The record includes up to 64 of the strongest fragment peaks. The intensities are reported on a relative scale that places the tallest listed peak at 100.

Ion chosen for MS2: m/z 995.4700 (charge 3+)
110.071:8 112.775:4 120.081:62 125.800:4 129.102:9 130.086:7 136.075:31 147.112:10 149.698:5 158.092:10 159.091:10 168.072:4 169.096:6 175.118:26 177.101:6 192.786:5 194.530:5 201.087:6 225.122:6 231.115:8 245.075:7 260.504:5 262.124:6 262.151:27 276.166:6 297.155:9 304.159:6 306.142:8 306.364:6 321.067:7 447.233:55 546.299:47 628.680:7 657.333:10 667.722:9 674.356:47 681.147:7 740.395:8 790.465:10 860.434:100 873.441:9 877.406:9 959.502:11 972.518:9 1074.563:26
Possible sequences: {"GFTPAQFQAALDEYEELN(deam)VWQVNASR": 0.55, "GFTPAQFQ(deam)AALDEYEELNVWQVNASR": 0.15, "GFTPAQ(deam)FQAALDEYEELNVWQVNASR": 0.15}
Protein match: DNA replication licensing factor MCM7 (MCM7, P33993)
Protein's organism: Homo sapiens
Measured neutral mass: 2983.388 Da
Fragment assignments under the best match:
110.071 8 n/a
112.775 4 n/a
120.081 62 F immonium
125.800 4 n/a
129.102 9 n/a
130.086 7 n/a
136.075 31 Y immonium
147.112 10 n/a
149.698 5 n/a
158.092 10 y1-NH3
159.091 10 W immonium
168.072 4 n/a
169.096 6 internal PA
175.118 26 y1
177.101 6 a2
192.786 5 n/a
194.530 5 n/a
201.087 6 n/a
225.122 6 n/a
231.115 8 n/a
245.075 7 internal DE
260.504 5 n/a
262.124 6 n/a
262.151 27 y2
276.166 6 n/a
297.155 9 internal PAQ
304.159 6 n/a
306.142 8 b3
306.364 6 n/a
321.067 7 n/a
447.233 55 y4
546.299 47 y5
628.680 7 n/a
657.333 10 y6-NH3
667.722 9 n/a
674.356 47 y6
681.147 7 n/a
740.395 8 n/a
790.465 10 n/a
860.434 100 y7
873.441 9 n/a
877.406 9 b8
959.502 11 y8
972.518 9 n/a
1074.563 26 n/a

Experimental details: Sample: Homo sapiens. The proteins underwent trypsin digestion. The method of fragmentation was HCD.